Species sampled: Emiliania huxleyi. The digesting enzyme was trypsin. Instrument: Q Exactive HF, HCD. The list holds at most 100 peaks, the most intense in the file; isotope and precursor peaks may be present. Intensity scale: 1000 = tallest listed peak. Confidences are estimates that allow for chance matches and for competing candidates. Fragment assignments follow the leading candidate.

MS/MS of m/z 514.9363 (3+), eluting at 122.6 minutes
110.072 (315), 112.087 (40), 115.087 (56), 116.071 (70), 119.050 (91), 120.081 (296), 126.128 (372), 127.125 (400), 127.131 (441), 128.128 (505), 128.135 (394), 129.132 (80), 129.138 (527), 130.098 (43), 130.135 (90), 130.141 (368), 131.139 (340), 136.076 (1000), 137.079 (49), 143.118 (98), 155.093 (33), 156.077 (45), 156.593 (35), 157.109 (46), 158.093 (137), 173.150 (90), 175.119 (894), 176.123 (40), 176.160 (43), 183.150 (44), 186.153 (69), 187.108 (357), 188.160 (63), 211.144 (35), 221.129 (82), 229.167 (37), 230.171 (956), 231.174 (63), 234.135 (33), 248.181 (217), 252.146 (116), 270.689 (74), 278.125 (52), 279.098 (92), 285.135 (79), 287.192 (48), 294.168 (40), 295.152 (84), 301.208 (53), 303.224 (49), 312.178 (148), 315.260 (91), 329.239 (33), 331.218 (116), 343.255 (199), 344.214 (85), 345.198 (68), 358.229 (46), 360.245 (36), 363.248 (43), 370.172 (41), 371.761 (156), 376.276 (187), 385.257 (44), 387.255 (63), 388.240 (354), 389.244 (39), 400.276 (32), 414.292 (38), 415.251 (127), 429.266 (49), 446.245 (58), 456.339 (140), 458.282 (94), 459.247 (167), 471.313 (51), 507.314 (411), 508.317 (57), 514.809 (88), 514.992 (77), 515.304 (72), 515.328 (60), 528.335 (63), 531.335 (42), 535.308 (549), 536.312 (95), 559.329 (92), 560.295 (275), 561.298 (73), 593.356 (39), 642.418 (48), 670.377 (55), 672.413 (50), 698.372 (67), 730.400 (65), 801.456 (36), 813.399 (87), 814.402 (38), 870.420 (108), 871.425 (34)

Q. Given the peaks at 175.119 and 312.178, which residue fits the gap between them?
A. gap=137.059; residue=histidine (H); residue mass=137.059

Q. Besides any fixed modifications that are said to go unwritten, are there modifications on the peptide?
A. Yes, the peptide is modified: a TMT 6/10/11-plex tag on the N-terminus.

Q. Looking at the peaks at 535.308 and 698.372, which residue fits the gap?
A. The residue matching the gap of 163.064 is tyrosine (Y), residue mass 163.063.

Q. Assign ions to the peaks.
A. immonium H = 110.072, immonium R-NH3 = 112.087, immonium F = 120.081, reporter ion = 126.128, reporter ion = 127.125, reporter ion = 127.131, reporter ion = 128.128, reporter ion = 128.135, reporter ion = 129.132, reporter ion = 129.138, reporter ion = 130.135, reporter ion = 130.141, reporter ion = 131.139, immonium Y = 136.076, immonium Y 13C = 137.079, y2++ = 156.593, y1-H2O = 157.109, y1-NH3 = 158.093, y1 = 175.119, y1 13C = 176.123, whole tag = 230.171, whole tag 13C = 231.174, internal YD = 279.098, internal FH = 285.135, y2-H2O = 294.168, y2-NH3 = 295.152, a1 = 303.224, y2 = 312.178, b1 = 331.218, a2 = 360.245, b2 = 388.240, b2 13C = 389.244, y3 = 459.247, a3 = 507.314, a3 13C = 508.317, b3 = 535.308, b3 13C = 536.312, y4 = 560.295, y4 13C = 561.298, a4 = 670.377, b4 = 698.372, y6 = 730.400, b5 = 813.399, b5 13C = 814.402, b6 = 870.420, b6 13C = 871.425

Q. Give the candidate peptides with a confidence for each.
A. [TMT6plex]-TGFYDGLTFHR - very strong

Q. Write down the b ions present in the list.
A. b1, b2, b3, b4, b5 and b6.